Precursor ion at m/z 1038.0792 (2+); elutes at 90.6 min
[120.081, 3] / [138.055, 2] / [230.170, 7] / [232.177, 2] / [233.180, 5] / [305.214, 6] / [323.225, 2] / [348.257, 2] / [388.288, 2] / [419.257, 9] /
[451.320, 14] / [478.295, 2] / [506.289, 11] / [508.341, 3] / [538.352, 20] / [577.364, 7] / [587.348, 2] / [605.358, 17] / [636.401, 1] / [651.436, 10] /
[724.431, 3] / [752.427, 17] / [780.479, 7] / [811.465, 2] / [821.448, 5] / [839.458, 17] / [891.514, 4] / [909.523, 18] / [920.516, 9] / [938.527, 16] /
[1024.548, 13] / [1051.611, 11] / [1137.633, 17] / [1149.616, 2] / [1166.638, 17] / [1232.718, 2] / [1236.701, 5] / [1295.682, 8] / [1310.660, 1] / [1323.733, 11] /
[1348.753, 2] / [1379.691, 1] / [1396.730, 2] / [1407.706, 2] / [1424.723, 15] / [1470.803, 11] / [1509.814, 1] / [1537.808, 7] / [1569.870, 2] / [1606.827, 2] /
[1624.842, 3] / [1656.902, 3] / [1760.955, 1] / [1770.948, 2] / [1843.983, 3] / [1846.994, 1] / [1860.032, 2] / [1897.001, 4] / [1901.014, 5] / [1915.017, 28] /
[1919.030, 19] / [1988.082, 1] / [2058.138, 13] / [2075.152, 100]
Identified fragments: 451.320 is y1 +K(tmtpro), 538.352 is y2 +S, 651.436 is y3 +I, 780.479 is y4 +E, 909.523 is y5 +E, 1024.548 is y6 +D, 1137.633 is y7 +L, 1236.701 is y8 +V, 1323.733 is y9 +S, 1470.803 is y10 +F, 1569.870 is y11 +V, 1656.902 is y12 +S, 419.257 is b1 +(tmtpro)-N, 506.289 is b2 +S, 605.358 is b3 +V, 752.427 is b4 +F, 839.458 is b5 +S, 938.527 is b6 +V, 1051.611 is b7 +L, 1166.638 is b8 +D, 1295.682 is b9 +E, 1424.723 is b10 +E, 1537.808 is b11 +I, 1624.842 is b12 +S, 891.514 is y5-18, 587.348 is b3-18, 821.448 is b5-18, 920.516 is b6-18, 1149.616 is b8-17, 1407.706 is b10-17, 1606.827 is b12-18, 478.295 is a2, 577.364 is a3, 724.431 is a4, 811.465 is a5, 1396.730 is a10, 1509.814 is a11, 2075.152 is prec, 120.081 is imm. F, 305.214 is tag ion
Best match: (tmtpro)-NSVFSVLDEEISK(tmtpro) - confident
Modified residues: a TMTpro tag on the N-terminus and a TMTpro tag on K13
Elemental formula: C80[13C]14H153N17[15N]4O30
Theoretical neutral mass: 2074.1443 Da
Mass error: -0.2 ppm
Neutral mass: 2074.144 Da

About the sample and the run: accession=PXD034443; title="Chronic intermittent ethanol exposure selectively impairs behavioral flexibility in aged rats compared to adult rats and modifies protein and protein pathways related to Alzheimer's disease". Derived from Rattus norvegicus. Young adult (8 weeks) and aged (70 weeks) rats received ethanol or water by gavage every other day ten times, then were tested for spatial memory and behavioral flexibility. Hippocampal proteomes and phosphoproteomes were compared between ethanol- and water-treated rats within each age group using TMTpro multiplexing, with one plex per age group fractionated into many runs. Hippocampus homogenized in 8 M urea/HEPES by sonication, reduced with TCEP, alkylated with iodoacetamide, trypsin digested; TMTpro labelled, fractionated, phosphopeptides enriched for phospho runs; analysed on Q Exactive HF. Proteins were proteolysed with trypsin. Recorded on Q Exactive HF.